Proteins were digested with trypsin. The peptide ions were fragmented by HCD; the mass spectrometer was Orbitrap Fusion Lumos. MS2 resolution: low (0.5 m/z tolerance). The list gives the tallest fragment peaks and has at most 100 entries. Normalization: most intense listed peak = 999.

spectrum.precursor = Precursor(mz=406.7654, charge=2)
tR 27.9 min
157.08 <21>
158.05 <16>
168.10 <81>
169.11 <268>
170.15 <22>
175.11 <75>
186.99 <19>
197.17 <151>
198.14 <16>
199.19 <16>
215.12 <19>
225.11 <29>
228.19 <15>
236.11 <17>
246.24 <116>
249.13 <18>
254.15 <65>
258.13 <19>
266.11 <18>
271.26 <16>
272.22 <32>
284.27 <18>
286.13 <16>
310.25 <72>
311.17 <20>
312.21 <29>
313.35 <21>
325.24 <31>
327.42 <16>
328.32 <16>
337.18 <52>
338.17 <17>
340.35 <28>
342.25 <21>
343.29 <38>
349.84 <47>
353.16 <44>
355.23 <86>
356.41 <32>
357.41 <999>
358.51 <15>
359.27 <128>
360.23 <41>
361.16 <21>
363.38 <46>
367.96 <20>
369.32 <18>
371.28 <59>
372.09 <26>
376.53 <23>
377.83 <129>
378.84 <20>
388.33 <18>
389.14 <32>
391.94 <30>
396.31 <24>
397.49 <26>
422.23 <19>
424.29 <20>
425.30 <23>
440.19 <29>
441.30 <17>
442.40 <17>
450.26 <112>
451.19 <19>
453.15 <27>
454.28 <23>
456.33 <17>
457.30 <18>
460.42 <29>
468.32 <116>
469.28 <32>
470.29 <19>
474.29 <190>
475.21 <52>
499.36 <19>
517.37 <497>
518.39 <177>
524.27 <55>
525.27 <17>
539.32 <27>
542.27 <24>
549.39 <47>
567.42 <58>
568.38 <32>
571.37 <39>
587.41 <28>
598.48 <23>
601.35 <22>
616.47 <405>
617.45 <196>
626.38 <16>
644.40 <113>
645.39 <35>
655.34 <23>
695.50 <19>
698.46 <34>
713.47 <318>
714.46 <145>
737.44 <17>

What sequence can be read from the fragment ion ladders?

The precursor at m/z 406.7654, charge 2+, has a neutral mass of 811.516 Da.

The y-ion series, read from the C-terminus, with a start of 19.018 (water plus a proton):
y2 246.24: +227.22 = a mass that would fit A + R, or K/Q + V, or L/I + N
y3 359.27: +113.03 = L/I
y4 460.42: +101.15 = T
y5 517.37: +56.95 = G
y6 616.47: +99.10 = V
y7 713.47: +97.00 = P
MH+ minus the last y ion: 99.05 = V

b ladder, read from the N-terminal end, beginning with a proton (1.007):
b2 197.17: +196.16 = a mass that would fit P + V
b(n) 353.16: +155.99 = a mass that would fit R, or G + V
b(n) 567.42: +214.26 = a mass that would fit D + V, or L/I + T
Whole peptide (MH+, less water) minus the last b ion: 227.09 = a mass that would fit A + R, or K/Q + V, or L/I + N

Reading, N- to C-terminus: VPVGTL[gap 227.22] (unresolved stretches are given as masses). Mass does not tell L from I, so L stands for either.

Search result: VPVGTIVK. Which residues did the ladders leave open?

VK weighs 227.163, for the gap of 227.22.
Calculated mass 811.517 Da; observed 811.516 Da.

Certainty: secure, 99%
Fragment matches: [(169.11, "a2"), (197.17, "b2"), (246.24, "y2"), (342.25, "y3-NH3"), (353.16, "b4"), (357.41, "y7^2"), (359.27, "y3"), (360.23, "y3 M+1"), (460.42, "y4"), (517.37, "y5"), (518.39, "y5 M+1"), (549.39, "b6-H2O"), (567.42, "b6"), (598.48, "y6-H2O"), (616.47, "y6"), (617.45, "y6 M+1"), (713.47, "y7"), (714.46, "y7 M+1")]